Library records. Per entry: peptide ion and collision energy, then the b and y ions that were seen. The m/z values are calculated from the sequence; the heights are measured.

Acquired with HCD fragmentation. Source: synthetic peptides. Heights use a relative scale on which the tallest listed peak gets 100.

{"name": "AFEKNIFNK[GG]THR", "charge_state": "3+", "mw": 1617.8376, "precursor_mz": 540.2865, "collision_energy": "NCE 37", "x": [175.1190, 207.1164, 219.1128, 312.1779, 328.1854, 348.1554, 385.2068, 413.2256, 458.7410, 476.2504, 515.2831, 590.2933, 636.3520, 655.3634, 700.8733, 703.3774, 769.4064, 916.4748, 1029.5588, 1143.6018], "abundance": [87, 10, 43, 51, 5, 5, 5, 90, 16, 12, 9, 38, 31, 52, 18, 28, 97, 100, 31, 33], "ann": ["y1", "y3²⁺", "b2", "y2", "y4²⁺", "b3", "y5²⁺", "y3", "y6²⁺", "b4", "y7²⁺", "b5", "y9²⁺", "y4", "y10²⁺", "b6", "y5", "y6", "y7", "y8"]}

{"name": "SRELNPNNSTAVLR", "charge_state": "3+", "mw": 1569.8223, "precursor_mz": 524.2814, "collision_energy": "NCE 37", "x": [175.1190, 244.1404, 288.2030, 300.6586, 349.1850, 373.1830, 387.2714, 458.3085, 463.2279, 486.2671, 559.3562, 600.3100, 646.3882, 697.3628, 742.4024, 760.4312, 811.4057, 874.4741, 925.4486, 971.5269], "abundance": [22, 5, 10, 2, 3, 13, 18, 32, 2, 22, 32, 100, 24, 2, 3, 25, 9, 8, 2, 1], "ann": ["y1", "b2", "y2", "b5²⁺", "b6²⁺", "b3", "y3", "y4", "b8²⁺", "b4", "y5", "b5", "y6", "b6", "y13²⁺", "y7", "b7", "y8", "b8", "y9"]}

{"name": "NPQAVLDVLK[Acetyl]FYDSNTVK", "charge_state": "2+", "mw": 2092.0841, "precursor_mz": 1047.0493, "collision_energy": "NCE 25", "x": [147.1128, 340.1616, 411.1987, 510.2671, 548.3038, 623.3511, 663.3308, 738.3781, 826.3941, 837.4465, 941.5015, 950.5306, 973.4625, 990.0278, 1120.6361, 1143.5681, 1256.6521, 1355.7206, 1470.7474, 1583.8315, 1682.9000, 1753.9371], "abundance": [10, 35, 49, 81, 16, 39, 15, 33, 43, 60, 10, 37, 100, 91, 34, 82, 81, 31, 77, 93, 39, 29], "ann": ["y1", "b3", "b4", "b5", "y5", "b6", "y6", "b7", "y7", "b8", "y16²⁺", "b9", "y8", "y17²⁺", "b10", "y9", "y10", "y11", "y12", "y13", "y14", "y15"]}

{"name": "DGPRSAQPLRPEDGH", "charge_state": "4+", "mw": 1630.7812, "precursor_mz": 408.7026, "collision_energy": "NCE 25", "x": [156.0768, 173.0557, 213.0982, 292.6430, 307.4910, 355.6645, 356.6723, 412.2065, 460.7329, 461.7407, 487.2515, 506.2587, 513.2416, 554.2205, 584.2787, 712.3373], "abundance": [7, 3, 5, 4, 10, 2, 5, 3, 100, 7, 16, 4, 1, 2, 11, 2], "ann": ["y1", "b2", "y2", "b6²⁺", "y8³⁺", "y6²⁺", "b7²⁺", "y7²⁺", "y8²⁺", "b9²⁺", "y13³⁺", "y14³⁺", "b5", "y5", "b6", "b7"]}

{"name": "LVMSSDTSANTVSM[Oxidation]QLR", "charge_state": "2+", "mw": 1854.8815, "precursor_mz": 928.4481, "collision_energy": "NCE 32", "x": [175.1190, 213.1598, 288.2030, 344.2002, 416.2616, 633.2913, 650.3290, 749.3975, 850.4451, 964.4880, 1035.5251, 1122.5571, 1223.6049, 1338.6318, 1425.6638, 1643.7363], "abundance": [34, 100, 16, 16, 15, 13, 77, 18, 20, 37, 35, 48, 41, 18, 18, 20], "ann": ["y1", "b2", "y2", "b3", "y3", "b6", "y5", "y6", "y7", "y8", "y9", "y10", "y11", "y12", "y13", "y15"]}